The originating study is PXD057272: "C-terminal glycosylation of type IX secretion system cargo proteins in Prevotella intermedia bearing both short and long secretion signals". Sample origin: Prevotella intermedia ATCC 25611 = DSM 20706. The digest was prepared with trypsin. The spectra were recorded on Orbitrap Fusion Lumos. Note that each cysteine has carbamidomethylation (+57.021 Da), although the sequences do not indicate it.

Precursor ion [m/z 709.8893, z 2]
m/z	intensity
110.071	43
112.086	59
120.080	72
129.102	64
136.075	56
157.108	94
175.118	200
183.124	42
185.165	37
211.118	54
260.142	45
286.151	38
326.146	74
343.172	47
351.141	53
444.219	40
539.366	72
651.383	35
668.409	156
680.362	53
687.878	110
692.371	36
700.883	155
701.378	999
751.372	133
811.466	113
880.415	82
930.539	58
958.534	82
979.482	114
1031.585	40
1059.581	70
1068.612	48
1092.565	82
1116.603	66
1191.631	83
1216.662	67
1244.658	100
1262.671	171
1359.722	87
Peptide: RAVLVEE(me)FTGQR
ID confidence: highly likely
Calculated mass: 1417.7678 Da
Mass error: -2.6 ppm
Backbone bonds with an ion: 11 of 11
Neutral mass: 1417.764 Da
Annotated peaks: imm R-17 = 112.086 | imm F = 120.080 | y1-18 = 157.108 | y1 = 175.118 | b2-17 = 211.118 | y2-17 = 286.151 | y3-17 = 343.172 | y4-17 = 444.219 | b5 = 539.366 | b6-17 = 651.383 | b6 = 668.409 | p-18^2 = 700.883 | p-17^2 = 701.378 | y6 = 751.372 | b7 = 811.466 | y7 = 880.415 | a8 = 930.539 | b8 = 958.534 | y8 = 979.482 | a9 = 1031.585 | b9 = 1059.581 | y9 = 1092.565 | b10 = 1116.603 | y10 = 1191.631 | a11 = 1216.662 | b11 = 1244.658 | y11 = 1262.671